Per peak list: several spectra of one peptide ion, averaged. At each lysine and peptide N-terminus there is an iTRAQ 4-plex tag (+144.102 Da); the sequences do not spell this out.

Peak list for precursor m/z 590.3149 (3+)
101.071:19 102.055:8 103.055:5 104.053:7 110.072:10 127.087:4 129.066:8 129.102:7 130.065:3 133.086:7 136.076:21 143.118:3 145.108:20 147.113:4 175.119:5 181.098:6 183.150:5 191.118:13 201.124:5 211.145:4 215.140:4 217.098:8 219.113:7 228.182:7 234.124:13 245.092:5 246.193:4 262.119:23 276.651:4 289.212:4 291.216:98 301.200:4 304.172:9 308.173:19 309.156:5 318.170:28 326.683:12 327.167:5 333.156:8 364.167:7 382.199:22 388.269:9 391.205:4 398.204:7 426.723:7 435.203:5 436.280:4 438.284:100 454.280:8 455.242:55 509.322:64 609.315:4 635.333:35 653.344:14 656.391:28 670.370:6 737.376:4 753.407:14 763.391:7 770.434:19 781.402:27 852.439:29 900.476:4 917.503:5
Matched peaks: 291.216 -> y1, 438.284 -> y2, 509.322 -> y3, 656.391 -> y4, 770.434 -> y5, 917.503 -> y6, 308.173 -> b1, 455.242 -> b2, 653.344 -> b4, 781.402 -> b5, 852.439 -> b6, 753.407 -> y5-NH3, 900.476 -> y6-NH3, 635.333 -> b4-H2O, 763.391 -> b5-H2O, 191.118 -> int. AF-CO, 219.113 -> int. AF, 234.124 -> int. FN-CO, 262.119 -> int. FN, 309.156 -> int. PTQ-H2O, 327.167 -> int. PTQ, 333.156 -> int. AFN, 398.204 -> int. PTQA, 101.071 -> imm Q, 136.076 -> imm Y, 145.108 -> cleaved tag
Sequences that fit:
1. YFPTQAFNFAFK: 99%
Chemical formula: C83[13C]6H121N17[15N]2O19 | Calculated mass: 1767.9228 Da | Intensity explained: 72% | Residues the ladder does not order: P3-T4

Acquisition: Source species: Plasmodium falciparum. Ion dissociation was performed by HCD.